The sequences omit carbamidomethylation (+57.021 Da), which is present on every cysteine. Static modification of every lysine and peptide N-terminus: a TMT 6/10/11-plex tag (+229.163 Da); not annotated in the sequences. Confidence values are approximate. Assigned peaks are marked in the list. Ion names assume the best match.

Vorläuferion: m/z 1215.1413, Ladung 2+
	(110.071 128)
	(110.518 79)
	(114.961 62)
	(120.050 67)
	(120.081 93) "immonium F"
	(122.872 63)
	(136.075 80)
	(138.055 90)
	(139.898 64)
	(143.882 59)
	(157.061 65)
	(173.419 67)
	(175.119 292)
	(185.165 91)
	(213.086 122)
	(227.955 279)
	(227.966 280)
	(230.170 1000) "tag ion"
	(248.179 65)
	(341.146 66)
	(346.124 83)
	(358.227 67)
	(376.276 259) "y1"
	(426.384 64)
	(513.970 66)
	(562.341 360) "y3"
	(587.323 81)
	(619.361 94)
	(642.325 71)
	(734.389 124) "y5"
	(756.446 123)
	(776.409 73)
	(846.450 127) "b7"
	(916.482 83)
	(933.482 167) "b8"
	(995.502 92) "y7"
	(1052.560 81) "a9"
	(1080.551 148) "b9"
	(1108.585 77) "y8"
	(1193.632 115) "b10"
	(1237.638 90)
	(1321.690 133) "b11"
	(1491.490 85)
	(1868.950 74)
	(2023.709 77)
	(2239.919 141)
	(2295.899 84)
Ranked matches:
  GTTGTQASFLQLFNGDGEK | near certain
Theoretical neutral mass: 2428.2640 Da
Precursor error: +1.7 ppm
Explained intensity: 45%
Bond coverage: 9 of 18
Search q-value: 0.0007
From protein: Adenylosuccinate lyase (Adsl, Q9VEP6)
Position in protein: 195-213
Measured neutral mass: 2428.268 Da
Order taken from the database: G1-A7, F13-N14, G15-D16, G17-E18

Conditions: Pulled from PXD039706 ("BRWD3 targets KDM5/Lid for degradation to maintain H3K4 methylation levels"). The sample originates from Drosophila melanogaster. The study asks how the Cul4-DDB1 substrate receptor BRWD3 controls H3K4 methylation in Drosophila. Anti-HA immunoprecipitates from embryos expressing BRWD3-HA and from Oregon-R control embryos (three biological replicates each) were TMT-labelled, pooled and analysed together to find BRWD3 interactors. The sample: material: embryos; time: 18-24 h after egg laying; extract: anti-HA immunoprecipitation; mixed conditions: BRWD3-HA IP and Oregon-R control IP, 3 replicates each. The enzyme used for digestion was trypsin. Data were collected with HCD fragmentation on Orbitrap Fusion.